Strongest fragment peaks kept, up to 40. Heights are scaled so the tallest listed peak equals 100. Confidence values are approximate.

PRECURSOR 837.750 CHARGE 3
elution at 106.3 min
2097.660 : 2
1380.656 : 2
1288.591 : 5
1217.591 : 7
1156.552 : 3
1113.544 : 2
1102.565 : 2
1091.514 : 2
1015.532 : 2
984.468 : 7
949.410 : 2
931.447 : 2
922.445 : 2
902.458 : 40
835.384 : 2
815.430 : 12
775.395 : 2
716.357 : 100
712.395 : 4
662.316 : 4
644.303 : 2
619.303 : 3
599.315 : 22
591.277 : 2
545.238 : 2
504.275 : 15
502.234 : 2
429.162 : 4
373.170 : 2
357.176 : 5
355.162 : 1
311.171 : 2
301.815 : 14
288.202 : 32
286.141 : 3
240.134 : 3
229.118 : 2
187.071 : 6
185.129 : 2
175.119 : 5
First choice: GEVSFAALQDLYDSLSVPDTDIR [99%]
Molecular formula: C110H171N27O40 | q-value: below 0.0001 | Protein match: Endocytosis protein 3 (SMACR_01000, A0A8S8ZLS1) | Position in protein: 154-176 | Observed mass: 2510.228 Da | Order not shown by the fragments: G1-E2, F5-A6, Q9-L11, T20-D21
Explained peaks: y1+ 175.119 | int(AL) 185.129 | b2+ 187.071 | int(EV) 229.118 | b3+ 286.141 | y2+ 288.202 | b4-H2O+ 355.162 | int(LQD) 357.176 | b4+ 373.170 | int(PDTD) 429.162 | b5-H2O+ 502.234 | y4+ 504.275 | b6+ 591.277 | y5+ 619.303 | b7-H2O+ 644.303 | b7+ 662.316 | y6+ 716.357 | b8+ 775.395 | y7+ 815.430 | y8+ 902.458 | y9+ 1015.532 | y10+ 1102.565 | y20++ 1113.544 | y11+ 1217.591 | y12+ 1380.656

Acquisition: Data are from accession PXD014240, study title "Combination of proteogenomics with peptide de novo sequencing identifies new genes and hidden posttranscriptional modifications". This one is from Sordaria macrospora. enzyme=trypsin.